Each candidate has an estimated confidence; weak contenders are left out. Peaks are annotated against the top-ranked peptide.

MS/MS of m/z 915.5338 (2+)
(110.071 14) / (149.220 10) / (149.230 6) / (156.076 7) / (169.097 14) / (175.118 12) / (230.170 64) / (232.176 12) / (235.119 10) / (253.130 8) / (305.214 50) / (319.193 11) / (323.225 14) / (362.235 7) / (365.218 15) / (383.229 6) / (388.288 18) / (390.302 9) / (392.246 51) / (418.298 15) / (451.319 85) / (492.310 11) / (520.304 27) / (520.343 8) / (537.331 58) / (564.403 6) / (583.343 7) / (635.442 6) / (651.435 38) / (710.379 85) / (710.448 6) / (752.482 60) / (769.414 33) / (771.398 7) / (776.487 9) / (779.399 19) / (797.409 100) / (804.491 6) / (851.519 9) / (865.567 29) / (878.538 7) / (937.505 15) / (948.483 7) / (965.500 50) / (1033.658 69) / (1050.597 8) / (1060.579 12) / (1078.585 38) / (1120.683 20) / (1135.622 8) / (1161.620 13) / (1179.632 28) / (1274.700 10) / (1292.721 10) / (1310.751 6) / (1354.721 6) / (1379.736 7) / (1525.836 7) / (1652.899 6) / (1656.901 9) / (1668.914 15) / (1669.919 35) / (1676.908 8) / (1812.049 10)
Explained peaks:
  451.32 y1 +K(+304.21)
  651.44 y3 +IS
  752.48 y4 +T
  865.57 y5 +L
  1033.66 y7 +PA
  1120.68 y8 +S
  1310.75 y9 +W(+3.99)
  392.25 b1 +(+304.21)-S
  520.30 b2 +Q
  710.38 b3 +W(+3.99)
  797.41 b4 +S
  965.50 b6 +PA
  1078.59 b7 +L
  1179.63 b8 +T
  1292.72 b9 +I
  1379.74 b10 +S
  520.34 y2-H2O
  779.40 b4-H2O
  1060.58 b7-H2O
  1161.62 b8-H2O
  1274.70 b9-H2O
  492.31 a2
  769.41 a4
  937.51 a6
  169.10 int. PA
  383.23 int. PALT
  583.34 int. PALTIS
  305.21 intact tag
Proposed sequence: (+304.21)-SQW(+3.99)SPALTISK(+304.21) - 0.90
Modifications: a TMTpro tag on the N-terminus, oxidation to kynurenine on W3 and a TMTpro tag on K11; Cleavages seen: 9 of 10; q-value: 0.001; Measured neutral mass: 1829.053 Da

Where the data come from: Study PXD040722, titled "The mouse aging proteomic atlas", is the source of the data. Species sampled: Mus musculus. Sample conditions: strain: C57BL/6J; genotype: wild type; mixed in run: ages 6, 15, 24 and 30 months. The sample was digested using trypsin. Note that the instrument was Orbitrap Fusion Lumos.